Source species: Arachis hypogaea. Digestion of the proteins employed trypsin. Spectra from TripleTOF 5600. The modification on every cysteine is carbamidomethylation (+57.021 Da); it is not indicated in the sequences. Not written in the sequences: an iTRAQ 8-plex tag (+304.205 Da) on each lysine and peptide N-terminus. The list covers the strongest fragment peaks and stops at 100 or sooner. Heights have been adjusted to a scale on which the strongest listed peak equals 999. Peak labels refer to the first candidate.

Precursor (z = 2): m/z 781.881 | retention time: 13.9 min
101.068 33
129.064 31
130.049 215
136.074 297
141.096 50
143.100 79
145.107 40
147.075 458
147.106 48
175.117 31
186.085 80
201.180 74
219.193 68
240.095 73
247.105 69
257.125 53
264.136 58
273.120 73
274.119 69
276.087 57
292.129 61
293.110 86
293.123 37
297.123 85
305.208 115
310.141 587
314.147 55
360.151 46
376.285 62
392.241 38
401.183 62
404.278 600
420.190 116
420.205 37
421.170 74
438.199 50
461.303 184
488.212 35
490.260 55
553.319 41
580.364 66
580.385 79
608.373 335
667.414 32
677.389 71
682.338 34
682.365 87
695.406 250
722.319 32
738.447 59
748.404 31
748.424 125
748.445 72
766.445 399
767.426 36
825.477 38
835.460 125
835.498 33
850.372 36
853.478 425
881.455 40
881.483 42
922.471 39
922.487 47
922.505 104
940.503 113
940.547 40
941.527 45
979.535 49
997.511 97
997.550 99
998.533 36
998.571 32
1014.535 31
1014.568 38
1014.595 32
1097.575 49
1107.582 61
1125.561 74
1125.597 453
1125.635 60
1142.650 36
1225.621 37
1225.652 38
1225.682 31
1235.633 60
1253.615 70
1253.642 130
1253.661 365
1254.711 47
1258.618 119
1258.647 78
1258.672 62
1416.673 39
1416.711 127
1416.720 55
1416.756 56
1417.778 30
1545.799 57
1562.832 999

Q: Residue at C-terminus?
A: Residue: glutamine (Q).

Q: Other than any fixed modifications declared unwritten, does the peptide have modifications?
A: No modifications to list.

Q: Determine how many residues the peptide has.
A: It contains 12 residues.

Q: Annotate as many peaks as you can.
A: y1 +Q 147.075, y2 +Y 310.141, y3 +Q 438.199, b1 +V 404.278, b2 +G 461.303, b3 +F 608.373, b4 +S 695.406, b5 +A 766.445, b6 +S 853.478, b7 +S 940.503, b8 +G 997.511, b9 +Q 1125.597, b10 +Q 1253.642, b11 +Y 1416.711, y1-NH3 130.049, y2-H2O 292.129, y2-NH3 293.110, y3-H2O 420.190, y3-NH3 421.170, y8-H2O 850.372, b4-H2O 677.389, b5-H2O 748.424, b6-H2O 835.460, b7-H2O 922.487, b9-H2O 1107.582, b10-H2O 1235.633, a1 376.285, a3 580.385, a4 667.414, a5 738.447, a6 825.477, a10 1225.652, int QQ 257.125, int SGQ 273.120, int GQQ 314.147, int SSGQ 360.151, immonium Y 136.074

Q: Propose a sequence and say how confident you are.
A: VGFSASSGQQYQ (prob. 0.99)

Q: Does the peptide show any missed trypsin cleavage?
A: Zero missed sites.

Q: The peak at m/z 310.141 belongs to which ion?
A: Ion: y2. m/z: 310.141. Corresponds to the last 2 residues (YQ), charge 1+.

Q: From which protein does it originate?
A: Legume lectin domain-containing protein (Ahy_A09g041438, A0A445BCR7), residues 242 to 253.

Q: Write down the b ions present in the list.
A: b1, b2, b3, b4, b5, b6, b7, b8, b9, b10 and b11.